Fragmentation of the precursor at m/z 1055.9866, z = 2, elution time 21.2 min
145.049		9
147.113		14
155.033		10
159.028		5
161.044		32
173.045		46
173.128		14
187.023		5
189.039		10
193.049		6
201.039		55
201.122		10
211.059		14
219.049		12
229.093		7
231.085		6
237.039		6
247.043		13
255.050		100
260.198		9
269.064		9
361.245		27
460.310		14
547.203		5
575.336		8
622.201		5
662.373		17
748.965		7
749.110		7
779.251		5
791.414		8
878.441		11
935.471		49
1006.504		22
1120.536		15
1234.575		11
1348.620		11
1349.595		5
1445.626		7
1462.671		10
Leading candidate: SLYGNNNNNNAGSESDVTLK
Chance of being right: 0.99
Other contenders: none in contention
Molecular formula: C85H135N27O36
Calculated mass: 2109.9563 Da
Bonds covered: 15 of 19
From protein: High molecular weight rhoptry protein 2 (RhopH2, C0H571)
Position in protein: 103-122
Organism: Plasmodium falciparum
Residues whose order the peaks leave open: S1-L2, Y3-N6
Matched peaks: 935.471 = y(9), 361.245 = y(3), 1006.504 = y(10), 662.373 = y(6), 1120.536 = y(11), 173.128 = a(2), 460.310 = y(4), 147.113 = y(1), 1234.575 = y(12), 1348.620 = y(13), 878.441 = y(8), 201.122 = b(2), 1462.671 = y(14), 260.198 = y(2), 575.336 = y(5), 791.414 = y(7), 1445.626 = y(14)-NH3, 229.093 = int NN

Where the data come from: Sample species: Plasmodium falciparum 3D7. Immunoprecipitation–mass spectrometry was used to identify interacting partners of Plasmodium falciparum cullin-1. GFP-Trap pull-downs from parasites expressing endogenously GFP-tagged PfCullin-1 were compared with pull-downs from a GFP-expressing control line, in three independent experiments. Saponin-isolated parasites lysed in NP-40 buffer; GFP-Trap immunoprecipitation; SDS elution, short SDS-PAGE stacking, in-gel trypsin digestion; LC-MS/MS on Q Exactive HF with HCD fragmentation. Recorded for this sample: material: parasite lysate (asexual erythrocytic stages); genotype: GFP-expressing control; treatment: GFP-Trap immunoprecipitation; time: asynchronous culture; medium: RPMI 1640-albumax with human erythrocytes; extract: GFP-Trap eluate, in-gel tryptic digest. Proteins were subjected to digestion with trypsin. Measured on Q Exactive HF (HCD).